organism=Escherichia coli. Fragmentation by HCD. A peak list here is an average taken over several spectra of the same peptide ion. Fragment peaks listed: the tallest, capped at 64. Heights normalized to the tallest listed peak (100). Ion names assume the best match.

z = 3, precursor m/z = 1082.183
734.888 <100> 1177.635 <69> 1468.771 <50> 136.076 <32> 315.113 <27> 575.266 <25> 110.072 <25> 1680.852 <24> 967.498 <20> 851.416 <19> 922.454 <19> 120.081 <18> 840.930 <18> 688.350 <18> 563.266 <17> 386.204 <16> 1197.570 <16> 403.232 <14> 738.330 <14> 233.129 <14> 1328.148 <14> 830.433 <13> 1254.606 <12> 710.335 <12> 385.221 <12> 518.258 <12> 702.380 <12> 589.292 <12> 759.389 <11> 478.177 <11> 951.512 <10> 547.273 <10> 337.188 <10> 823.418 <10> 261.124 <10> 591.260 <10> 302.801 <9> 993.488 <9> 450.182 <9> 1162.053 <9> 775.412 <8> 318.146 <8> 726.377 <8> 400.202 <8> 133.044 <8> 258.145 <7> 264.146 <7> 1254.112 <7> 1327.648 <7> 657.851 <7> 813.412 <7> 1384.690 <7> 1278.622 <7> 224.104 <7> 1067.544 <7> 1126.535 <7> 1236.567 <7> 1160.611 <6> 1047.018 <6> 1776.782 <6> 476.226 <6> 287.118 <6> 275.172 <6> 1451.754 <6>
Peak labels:
mz,ion
275.172,y2 +QK
403.232,y3 +Q
518.258,y4 +D
589.292,y5 +A
702.380,y6 +L
830.433,y7 +Q
967.498,y8 +H
1177.635,y10 +PI
657.851,y11++ +H
1468.771,y13 +PG
734.888,y13++
1680.852,y15 +PD
840.930,y15++
1126.535,y19++
1162.053,y20++ +A
1197.570,y21++ +A
1254.112,y22++ +I
1327.648,y23++ +F
261.124,b2 +YP
318.146,b3 +G
478.177,b4 +C[Carbamidomethyl]
591.260,b5 +L
738.330,b6 +F
851.416,b7 +I
922.454,b8 +A
993.488,b9 +A
1776.782,b15
258.145,y2-NH3
385.221,y3-H2O
386.204,y3-NH3
813.412,y7-NH3
1160.611,y10-NH3
1451.754,y13-NH3
726.377,y13-NH3++
1236.567,b11-H2O
233.129,a2
450.182,a4
563.266,a5
710.335,a6
823.418,a7
315.113,internal PGC[Carbamidomethyl]
575.266,internal PGC[Carbamidomethyl]LF
688.350,internal PGC[Carbamidomethyl]LFI
110.072,Imm-H
120.081,Imm-F
133.044,Imm-C(cam)
136.076,Imm-Y
1254.606,y22++ M+1
1328.148,y23++ M+1
Ranked matches:
* YPGC[Carbamidomethyl]LFIAAC[Carbamidomethyl]TFYPDPGHPIHQLADQQK	99%
Modifications: carbamidomethylation on C4 and carbamidomethylation on C10; Molecular formula: C148H214N38O41S2; Share of listed intensity explained: 87%; Backbone bonds with an ion: 19 of 27; Species: Escherichia coli; Order not fixed by the main ion series: Y1-P2, C10-Y13, P14-D15, P16-G17, P19-I20, Q27-K28